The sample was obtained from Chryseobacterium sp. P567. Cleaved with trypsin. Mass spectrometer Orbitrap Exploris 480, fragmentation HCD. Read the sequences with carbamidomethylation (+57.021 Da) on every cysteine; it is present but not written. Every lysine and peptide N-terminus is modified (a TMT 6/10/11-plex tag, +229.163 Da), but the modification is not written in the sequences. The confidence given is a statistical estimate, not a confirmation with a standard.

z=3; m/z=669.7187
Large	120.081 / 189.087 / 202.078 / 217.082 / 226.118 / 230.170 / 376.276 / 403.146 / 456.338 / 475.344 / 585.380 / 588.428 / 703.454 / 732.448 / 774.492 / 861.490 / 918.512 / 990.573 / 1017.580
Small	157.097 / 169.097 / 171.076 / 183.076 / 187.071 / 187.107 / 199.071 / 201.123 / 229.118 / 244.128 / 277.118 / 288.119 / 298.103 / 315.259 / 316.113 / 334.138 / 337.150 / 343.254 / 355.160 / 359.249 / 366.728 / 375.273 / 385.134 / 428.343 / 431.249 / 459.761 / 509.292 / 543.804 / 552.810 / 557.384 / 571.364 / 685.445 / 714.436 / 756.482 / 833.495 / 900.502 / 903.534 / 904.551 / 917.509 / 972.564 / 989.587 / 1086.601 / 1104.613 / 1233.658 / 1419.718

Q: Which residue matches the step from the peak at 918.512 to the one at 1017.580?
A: The residue mass of valine (V) is 99.068, which matches the gap of 99.068.

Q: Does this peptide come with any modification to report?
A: No, there is none to report.

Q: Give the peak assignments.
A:
m/z 376.276: y1
m/z 475.344: y2
m/z 588.428: y3
m/z 703.454: y4
m/z 774.492: y5
m/z 903.534: y6
m/z 990.573: y7
m/z 343.254: b1
m/z 456.338: b2
m/z 585.380: b3
m/z 732.448: b4
m/z 861.490: b5
m/z 918.512: b6
m/z 1017.580: b7
m/z 1104.613: b8
m/z 1233.658: b9
m/z 1419.718: b11
m/z 359.249: y1-NH3
m/z 685.445: y4-H2O
m/z 756.482: y5-H2O
m/z 972.564: y7-H2O
m/z 714.436: b4-H2O
m/z 900.502: b6-H2O
m/z 1086.601: b8-H2O
m/z 315.259: a1
m/z 428.343: a2
m/z 557.384: a3
m/z 833.495: a5
m/z 989.587: a7
m/z 157.097: internal-GV
m/z 169.097: internal-VS-H2O
m/z 187.071: internal-EG
m/z 187.107: internal-VS
m/z 189.087: internal-SE-CO
m/z 199.071: internal-SE-H2O
m/z 201.123: internal-DL-CO
m/z 217.082: internal-SE
m/z 226.118: internal-GVS-H2O
m/z 229.118: internal-DL
m/z 244.128: internal-GVS
m/z 277.118: internal-EF
m/z 288.119: internal-SEA
m/z 298.103: internal-EAD-H2O
m/z 316.113: internal-EAD
m/z 334.138: internal-FEG
m/z 403.146: internal-SEAD
m/z 120.081: imm. F
m/z 230.170: cleaved tag

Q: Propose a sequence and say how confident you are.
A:
#1 LIEFEGVSEADLVK, firm